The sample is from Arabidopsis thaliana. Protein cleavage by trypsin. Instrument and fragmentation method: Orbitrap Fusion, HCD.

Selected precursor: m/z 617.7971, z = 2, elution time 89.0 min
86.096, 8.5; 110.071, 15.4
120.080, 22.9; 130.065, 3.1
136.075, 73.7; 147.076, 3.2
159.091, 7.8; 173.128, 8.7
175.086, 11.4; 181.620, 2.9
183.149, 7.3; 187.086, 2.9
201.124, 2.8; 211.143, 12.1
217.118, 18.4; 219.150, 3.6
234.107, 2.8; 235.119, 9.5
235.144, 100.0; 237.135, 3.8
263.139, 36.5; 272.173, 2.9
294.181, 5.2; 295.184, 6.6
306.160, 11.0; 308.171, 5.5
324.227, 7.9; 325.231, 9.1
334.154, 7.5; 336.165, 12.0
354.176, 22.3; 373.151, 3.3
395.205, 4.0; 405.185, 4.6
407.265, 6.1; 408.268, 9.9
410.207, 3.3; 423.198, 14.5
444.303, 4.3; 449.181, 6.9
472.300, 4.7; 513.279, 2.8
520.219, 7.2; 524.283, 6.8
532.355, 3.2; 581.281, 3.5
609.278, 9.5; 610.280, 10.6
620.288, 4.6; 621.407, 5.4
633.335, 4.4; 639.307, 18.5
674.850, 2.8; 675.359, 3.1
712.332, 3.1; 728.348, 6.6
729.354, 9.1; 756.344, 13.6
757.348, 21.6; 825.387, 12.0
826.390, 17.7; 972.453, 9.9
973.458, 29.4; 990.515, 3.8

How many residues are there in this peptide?
10 residues long.

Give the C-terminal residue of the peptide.
T (threonine).

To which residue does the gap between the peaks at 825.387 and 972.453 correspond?
The gap comes to 147.066. The residue that fits is phenylalanine (F), residue mass 147.068.

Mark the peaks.
217.118 [y(2)] | 354.176 [y(3)] | 524.283 [y(5)] | 639.307 [y(6)] | 825.387 [y(7)] | 972.453 [y(8)] | 263.139 [b(2)] | 410.207 [b(3)] | 336.165 [y(3)-H2O] | 235.144 [a(2)] | 609.278 [precursor-NH3++] | 235.119 [HP internal] | 237.135 [VH internal] | 306.160 [FW-CO internal] | 308.171 [AVH internal] | 334.154 [FW internal] | 373.151 [WDA internal] | 423.198 [DAVH internal] | 449.181 [FWD internal] | 520.219 [FWDA internal] | 110.071 [H immonium] | 120.080 [F immonium] | 136.075 [Y immonium] | 159.091 [W immonium]

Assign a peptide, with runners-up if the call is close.
YVFWDAVHPT, 99%